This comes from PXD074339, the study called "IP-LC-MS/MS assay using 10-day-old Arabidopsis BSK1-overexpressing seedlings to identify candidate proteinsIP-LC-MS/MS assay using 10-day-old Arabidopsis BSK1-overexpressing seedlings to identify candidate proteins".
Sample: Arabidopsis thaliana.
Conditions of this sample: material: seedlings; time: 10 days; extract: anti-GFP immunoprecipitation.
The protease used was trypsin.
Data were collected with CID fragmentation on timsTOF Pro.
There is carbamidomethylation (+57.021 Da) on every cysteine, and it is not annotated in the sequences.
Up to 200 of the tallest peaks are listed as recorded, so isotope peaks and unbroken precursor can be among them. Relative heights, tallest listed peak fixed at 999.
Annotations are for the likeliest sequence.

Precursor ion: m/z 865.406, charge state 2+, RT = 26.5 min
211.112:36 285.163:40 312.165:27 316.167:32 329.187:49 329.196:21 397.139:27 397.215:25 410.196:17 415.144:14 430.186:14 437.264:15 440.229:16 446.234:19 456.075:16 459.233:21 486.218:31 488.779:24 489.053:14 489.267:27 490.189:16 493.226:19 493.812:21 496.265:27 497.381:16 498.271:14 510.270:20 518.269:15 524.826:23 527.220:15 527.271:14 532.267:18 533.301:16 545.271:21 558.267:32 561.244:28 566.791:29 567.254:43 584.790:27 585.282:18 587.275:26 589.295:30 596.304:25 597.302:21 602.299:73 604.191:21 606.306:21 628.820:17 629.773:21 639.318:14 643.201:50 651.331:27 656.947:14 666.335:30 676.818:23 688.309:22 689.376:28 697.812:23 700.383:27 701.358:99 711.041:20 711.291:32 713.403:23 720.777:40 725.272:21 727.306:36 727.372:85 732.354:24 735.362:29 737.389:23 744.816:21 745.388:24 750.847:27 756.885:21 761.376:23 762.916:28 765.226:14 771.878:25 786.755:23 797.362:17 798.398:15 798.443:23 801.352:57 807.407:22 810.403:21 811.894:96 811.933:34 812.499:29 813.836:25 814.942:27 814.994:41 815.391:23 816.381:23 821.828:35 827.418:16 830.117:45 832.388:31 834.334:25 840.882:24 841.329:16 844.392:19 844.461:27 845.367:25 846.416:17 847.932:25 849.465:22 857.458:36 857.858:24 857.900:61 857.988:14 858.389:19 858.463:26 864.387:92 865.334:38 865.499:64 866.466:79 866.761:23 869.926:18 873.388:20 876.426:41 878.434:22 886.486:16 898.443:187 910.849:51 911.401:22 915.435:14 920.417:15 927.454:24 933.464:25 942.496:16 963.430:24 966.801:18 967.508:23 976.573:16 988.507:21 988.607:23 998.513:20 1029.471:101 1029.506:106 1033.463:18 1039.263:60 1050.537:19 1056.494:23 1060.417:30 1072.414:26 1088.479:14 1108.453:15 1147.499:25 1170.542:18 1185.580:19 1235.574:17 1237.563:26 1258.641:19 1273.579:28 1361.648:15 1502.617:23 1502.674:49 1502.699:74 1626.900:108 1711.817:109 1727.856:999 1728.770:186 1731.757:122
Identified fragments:
- 211.112: b2-NH3
- 329.187: b3
- 496.265: y4
- 545.271: b5
- 701.358: b7
- 832.388: b8
- 898.443: y8
- 915.435: b9-H2O
- 1029.471: y9
- 1185.580: y11
- 1273.579: b13-H2O
- 1502.674: y14
Ranking: {"VQTESGVMTAETGTYR": 0.90}
PTMs: none
Chemical formula: C71H116N20O28S
Calculated mass: 1728.7989 Da
Bonds covered: 6 of 15
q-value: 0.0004
Observed mass: 1728.797 Da
Order taken from the database: V1-Q2, E4-S5, G6-V7, T9-T12, G13-R16